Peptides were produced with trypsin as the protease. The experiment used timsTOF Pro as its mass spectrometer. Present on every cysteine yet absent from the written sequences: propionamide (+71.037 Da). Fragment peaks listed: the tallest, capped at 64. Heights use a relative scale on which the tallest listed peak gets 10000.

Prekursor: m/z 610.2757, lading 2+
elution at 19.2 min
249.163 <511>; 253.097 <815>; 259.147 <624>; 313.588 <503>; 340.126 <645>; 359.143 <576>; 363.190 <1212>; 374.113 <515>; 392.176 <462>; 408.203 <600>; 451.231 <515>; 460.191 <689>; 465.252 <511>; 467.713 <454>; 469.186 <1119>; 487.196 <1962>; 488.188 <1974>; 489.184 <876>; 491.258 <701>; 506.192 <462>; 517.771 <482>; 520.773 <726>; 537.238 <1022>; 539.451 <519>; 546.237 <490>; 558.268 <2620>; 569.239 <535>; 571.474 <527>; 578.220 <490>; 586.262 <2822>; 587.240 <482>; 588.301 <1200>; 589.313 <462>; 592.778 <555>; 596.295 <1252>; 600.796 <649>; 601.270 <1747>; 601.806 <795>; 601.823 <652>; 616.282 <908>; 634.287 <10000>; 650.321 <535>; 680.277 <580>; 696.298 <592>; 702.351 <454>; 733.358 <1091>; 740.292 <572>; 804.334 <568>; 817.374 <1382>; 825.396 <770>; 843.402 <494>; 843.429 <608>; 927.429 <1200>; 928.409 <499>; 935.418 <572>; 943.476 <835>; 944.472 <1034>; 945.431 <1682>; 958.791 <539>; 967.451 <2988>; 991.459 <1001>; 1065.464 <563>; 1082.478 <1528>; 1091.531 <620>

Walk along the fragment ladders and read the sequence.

The uncharged mass of the precursor at m/z 610.2757 (2+) is 1218.537 Da.

y ladder from the C-terminus, baseline water + proton = 19.018:
y? 363.190: +344.172 = unidentified residues
y? 537.238: +174.048 = C(+71.04)
y? 634.287: +97.049 = P
y? 733.358: +99.071 = V
y? 967.451: +234.093 = a gap (could be A + Y, or F + S, or H + P, in either order)
y? 1082.478: +115.027 = D
MH+ exceeds the last y ion by 137.07, corresponding to H

b ladder from the N-terminus, baseline proton = 1.007:
b2 253.097: +252.090 = a gap (could be D + H, in either order)
b3 340.126: +87.029 = S
b4 487.196: +147.070 = F
b5 586.262: +99.066 = V

Together the steps give HDSFVPC{344.172}, with each open stretch written as its mass.

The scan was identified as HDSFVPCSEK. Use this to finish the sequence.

344.172 = SEK (calculated 344.170)
Total: 1218.534 Da calculated, 1218.537 Da from the precursor.

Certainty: 99%
What each peak is: 363.190 y3, 537.238 y4, 634.287 y5, 733.358 y6, 967.451 y8, 1082.478 y9, 253.097 b2, 340.126 b3, 487.196 b4, 586.262 b5, 616.282 y5-H2O, 1065.464 y9-NH3, 469.186 b4-H2O, 558.268 a5, 601.270 precursor-H2O++